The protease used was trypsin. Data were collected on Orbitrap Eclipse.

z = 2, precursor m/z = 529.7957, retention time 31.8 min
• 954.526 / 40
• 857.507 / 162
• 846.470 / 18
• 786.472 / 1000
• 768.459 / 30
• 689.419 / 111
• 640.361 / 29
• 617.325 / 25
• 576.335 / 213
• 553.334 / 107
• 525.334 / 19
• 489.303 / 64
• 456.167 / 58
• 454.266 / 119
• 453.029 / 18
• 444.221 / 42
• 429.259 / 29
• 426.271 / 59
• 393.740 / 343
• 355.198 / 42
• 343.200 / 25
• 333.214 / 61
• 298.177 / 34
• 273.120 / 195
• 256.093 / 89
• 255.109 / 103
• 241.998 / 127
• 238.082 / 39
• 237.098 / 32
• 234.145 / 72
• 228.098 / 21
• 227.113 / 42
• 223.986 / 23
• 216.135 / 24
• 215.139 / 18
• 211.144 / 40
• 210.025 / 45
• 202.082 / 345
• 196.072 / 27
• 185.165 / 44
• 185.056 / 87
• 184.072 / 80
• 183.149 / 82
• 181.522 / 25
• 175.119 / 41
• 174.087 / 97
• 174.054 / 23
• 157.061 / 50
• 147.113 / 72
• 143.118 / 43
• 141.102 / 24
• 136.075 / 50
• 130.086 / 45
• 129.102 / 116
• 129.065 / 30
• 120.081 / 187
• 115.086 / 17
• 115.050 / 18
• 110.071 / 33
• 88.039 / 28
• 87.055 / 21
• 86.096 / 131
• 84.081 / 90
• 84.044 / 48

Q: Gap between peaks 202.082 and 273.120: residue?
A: Observed difference: 71.038. Matching residue: alanine (A). Residue mass: 71.037.

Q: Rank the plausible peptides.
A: NSAPLSGVVSK
ID confidence: confident

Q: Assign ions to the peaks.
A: imm K-17 (84.081), imm L/I (86.096), a1 (87.055), y1-18 (129.102), y1-17 (130.086), y1 (147.113), a2 (174.087), PL-28 internal (183.149), b2-18 (184.072), b2-17 (185.056), b2 (202.082), PL internal (211.144), y2-18 (216.135), y2 (234.145), b3-18 (255.109), b3-17 (256.093), b3 (273.120), PLS internal (298.177), y3 (333.214), SGVV internal (343.200), PLSG internal (355.198), y8(2+) (393.740), y9(2+) (429.259), PLSGV internal (454.266), y5 (489.303), PLSGVV internal (553.334), y6 (576.335), y7 (689.419), y8-18 (768.459), y8 (786.472), y9 (857.507)

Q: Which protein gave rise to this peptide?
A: rRNA methyltransferase 1, mitochondrial (KIW84_070473, A0A9D4VHX6, Pisum sativum), residues 459 to 469.

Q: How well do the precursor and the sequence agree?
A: The calculated m/z equals 529.7957; accordingly, the error equals +0.1 ppm.

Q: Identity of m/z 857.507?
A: The ion observed at m/z 857.507 is y9. It represents the last 9 residues (APLSGVVSK), charge 1+.